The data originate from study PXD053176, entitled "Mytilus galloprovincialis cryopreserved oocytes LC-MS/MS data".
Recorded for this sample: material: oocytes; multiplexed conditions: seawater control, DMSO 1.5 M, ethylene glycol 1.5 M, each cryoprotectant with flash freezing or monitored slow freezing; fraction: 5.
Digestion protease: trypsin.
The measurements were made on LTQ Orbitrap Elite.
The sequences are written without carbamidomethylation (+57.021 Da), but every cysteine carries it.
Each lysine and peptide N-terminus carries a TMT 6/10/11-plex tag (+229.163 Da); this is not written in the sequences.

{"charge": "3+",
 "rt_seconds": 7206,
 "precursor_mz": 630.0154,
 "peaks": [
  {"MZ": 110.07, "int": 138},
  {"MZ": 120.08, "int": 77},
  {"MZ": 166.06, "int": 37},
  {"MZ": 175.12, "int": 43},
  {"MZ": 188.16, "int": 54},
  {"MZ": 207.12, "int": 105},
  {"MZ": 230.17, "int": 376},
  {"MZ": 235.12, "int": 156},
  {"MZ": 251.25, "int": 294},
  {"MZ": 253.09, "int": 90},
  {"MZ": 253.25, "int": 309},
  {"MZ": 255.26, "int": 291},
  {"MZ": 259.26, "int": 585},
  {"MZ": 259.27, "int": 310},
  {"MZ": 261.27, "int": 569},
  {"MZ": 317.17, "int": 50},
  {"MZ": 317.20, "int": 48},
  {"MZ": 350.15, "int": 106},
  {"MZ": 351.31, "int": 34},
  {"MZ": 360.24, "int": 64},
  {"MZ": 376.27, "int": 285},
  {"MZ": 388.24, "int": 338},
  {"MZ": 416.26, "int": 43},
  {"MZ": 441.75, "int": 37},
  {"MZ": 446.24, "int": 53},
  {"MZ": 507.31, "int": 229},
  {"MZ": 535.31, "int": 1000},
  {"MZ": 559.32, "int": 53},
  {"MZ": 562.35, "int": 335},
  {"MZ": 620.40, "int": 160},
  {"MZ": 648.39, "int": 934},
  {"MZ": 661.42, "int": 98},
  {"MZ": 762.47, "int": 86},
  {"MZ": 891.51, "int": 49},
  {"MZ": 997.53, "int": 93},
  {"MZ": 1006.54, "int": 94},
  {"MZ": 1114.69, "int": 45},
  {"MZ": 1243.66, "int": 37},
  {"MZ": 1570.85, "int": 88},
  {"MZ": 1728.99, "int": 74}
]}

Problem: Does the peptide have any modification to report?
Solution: The answer is no.

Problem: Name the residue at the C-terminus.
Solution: K (lysine).

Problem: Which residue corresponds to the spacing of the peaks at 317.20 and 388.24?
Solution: Difference 71.04, in line with alanine (A) (residue mass 71.04).

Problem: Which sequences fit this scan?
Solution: SAFLPHDETVWK (near certain)

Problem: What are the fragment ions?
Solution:
Imm-H 110.07
Imm-F 120.08
internal PH-CO 207.12
intact tag 230.17
internal PH 235.12
internal HD 253.09
b1 317.20
internal PHD 350.15
a2 360.24
y1 376.27
b2 388.24
b6++ 441.75
a3 507.31
b3 535.31
y2 562.35
a4 620.40
b4 648.39
y3 661.42
y4 762.47
y5 891.51
b7 997.53
y6 1006.54

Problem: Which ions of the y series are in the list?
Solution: y1, y2, y3, y4, y5 and y6.

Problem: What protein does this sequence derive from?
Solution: Aladin (MGAL_10B045317, A0A8B6GVE8), residues 68 to 79.